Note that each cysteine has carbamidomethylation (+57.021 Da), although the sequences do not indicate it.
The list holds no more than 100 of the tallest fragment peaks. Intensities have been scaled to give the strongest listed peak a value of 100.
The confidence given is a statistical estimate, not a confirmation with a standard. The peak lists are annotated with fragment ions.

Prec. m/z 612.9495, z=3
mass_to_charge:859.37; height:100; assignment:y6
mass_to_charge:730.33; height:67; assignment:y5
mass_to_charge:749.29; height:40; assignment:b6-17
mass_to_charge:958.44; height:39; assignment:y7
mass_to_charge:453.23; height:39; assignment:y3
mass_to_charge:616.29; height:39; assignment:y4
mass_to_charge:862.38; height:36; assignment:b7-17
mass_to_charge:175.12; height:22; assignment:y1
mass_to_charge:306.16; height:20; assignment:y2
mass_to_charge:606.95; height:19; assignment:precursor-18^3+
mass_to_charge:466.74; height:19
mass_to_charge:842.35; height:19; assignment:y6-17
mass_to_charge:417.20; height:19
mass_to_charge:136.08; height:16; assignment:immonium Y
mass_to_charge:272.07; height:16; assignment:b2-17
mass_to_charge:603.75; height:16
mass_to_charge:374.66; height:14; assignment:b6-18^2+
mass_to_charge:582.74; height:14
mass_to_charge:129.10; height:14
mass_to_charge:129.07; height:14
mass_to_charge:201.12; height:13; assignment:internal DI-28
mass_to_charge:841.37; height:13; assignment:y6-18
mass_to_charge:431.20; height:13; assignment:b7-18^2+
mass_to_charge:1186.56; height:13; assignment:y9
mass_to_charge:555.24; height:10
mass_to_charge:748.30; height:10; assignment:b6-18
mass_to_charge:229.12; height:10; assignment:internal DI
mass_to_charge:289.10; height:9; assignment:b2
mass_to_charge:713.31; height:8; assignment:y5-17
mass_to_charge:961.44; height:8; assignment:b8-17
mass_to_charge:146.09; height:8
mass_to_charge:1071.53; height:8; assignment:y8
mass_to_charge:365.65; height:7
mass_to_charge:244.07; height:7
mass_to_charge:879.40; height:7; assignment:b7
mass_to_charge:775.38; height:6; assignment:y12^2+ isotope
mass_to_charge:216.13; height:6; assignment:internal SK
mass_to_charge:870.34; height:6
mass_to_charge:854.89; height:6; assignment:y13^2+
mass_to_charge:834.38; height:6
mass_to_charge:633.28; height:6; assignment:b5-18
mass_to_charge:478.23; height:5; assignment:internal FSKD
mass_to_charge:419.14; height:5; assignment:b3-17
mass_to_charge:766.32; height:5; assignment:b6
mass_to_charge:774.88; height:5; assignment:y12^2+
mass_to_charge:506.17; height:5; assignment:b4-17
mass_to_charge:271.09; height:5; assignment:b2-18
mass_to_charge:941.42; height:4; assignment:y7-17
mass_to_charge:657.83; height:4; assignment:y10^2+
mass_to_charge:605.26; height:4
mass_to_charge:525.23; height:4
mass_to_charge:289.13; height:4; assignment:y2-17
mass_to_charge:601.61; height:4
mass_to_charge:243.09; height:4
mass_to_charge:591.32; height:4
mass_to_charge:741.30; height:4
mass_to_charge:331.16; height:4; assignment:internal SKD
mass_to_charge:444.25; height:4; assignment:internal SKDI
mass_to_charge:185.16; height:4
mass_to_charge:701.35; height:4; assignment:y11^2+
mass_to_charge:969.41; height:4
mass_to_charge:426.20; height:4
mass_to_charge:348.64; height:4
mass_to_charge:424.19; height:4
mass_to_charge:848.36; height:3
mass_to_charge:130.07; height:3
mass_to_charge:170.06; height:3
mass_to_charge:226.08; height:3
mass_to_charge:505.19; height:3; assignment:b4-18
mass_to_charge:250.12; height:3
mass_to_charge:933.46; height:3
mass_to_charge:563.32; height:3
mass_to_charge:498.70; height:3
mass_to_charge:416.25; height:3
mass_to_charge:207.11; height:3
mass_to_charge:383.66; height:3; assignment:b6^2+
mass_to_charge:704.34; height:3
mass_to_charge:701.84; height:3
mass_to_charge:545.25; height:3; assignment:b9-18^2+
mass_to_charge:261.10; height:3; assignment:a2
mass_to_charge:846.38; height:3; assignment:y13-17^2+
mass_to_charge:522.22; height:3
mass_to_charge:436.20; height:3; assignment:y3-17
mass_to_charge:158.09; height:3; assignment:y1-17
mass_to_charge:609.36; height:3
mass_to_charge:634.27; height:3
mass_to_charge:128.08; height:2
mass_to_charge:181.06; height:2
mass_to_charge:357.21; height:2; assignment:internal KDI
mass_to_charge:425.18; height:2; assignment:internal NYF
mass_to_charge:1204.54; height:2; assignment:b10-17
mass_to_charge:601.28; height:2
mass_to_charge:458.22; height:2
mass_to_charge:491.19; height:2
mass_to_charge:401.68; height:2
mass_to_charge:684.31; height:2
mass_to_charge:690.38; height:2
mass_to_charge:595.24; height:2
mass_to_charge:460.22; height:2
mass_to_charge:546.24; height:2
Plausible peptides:
#1 QCFSKDIVENYFMR (confidence 99%)
Modified residues: only the fixed ones | Monoisotopic mass: 1835.8335 Da | Precursor mass error: -3.7 ppm | Cleavages seen: 13 of 13 | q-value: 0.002 | Taxon: Homo sapiens | Precursor neutral mass: 1835.827 Da | Residues the ladder does not order: none

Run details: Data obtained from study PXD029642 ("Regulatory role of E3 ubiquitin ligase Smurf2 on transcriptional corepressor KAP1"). Source species: Homo sapiens. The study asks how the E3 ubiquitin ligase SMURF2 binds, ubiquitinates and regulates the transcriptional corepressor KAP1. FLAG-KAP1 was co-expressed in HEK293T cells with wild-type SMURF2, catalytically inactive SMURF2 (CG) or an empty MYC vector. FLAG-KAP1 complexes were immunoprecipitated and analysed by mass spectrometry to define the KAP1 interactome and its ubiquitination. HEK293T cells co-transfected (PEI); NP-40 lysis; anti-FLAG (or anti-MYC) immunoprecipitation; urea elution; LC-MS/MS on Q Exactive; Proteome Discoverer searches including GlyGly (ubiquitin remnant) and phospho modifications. Sample details: strain: HEK293T; material: cells; genotype: FLAG-KAP1 overexpression. Proteolysis was carried out with trypsin. The fragmentation method was HCD, and the measurements were made on Q Exactive.